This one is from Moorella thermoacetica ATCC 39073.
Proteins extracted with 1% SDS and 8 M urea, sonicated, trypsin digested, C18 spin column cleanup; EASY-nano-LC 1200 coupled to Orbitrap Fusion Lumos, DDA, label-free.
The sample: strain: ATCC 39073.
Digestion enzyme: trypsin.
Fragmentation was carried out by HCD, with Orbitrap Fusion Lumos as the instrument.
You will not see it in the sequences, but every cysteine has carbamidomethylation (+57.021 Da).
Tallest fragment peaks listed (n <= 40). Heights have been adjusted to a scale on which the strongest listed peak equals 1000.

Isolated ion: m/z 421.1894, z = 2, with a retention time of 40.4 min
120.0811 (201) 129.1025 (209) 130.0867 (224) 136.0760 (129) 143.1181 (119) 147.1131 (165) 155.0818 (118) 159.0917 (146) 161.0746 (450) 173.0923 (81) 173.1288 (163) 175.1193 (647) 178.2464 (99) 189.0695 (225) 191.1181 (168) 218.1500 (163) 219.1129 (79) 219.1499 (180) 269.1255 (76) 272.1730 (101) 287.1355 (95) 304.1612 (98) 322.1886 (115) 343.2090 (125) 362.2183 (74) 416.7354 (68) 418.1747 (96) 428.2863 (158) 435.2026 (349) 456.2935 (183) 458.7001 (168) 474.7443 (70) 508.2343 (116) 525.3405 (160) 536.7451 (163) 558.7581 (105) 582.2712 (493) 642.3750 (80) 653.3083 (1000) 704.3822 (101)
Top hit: GMAFMER
Confidence: almost certain, 99%
Runners-up: -
Monoisotopic mass: 840.3622 Da
Mass error: +2.4 ppm
Share of listed intensity explained: 52%
Bonds covered: 5 of 6
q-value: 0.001
Measured neutral mass: 840.364 Da
Order not shown by the fragments: G1-M2
Labelled peaks:
y1: 175.12
y2: 304.16
y3: 435.20
y4: 582.27
y5: 653.31
b2: 189.07
y2-NH3: 287.14
y3-NH3: 418.17
a2: 161.07
int AF-CO: 191.12
int AF: 219.11
immonium F: 120.08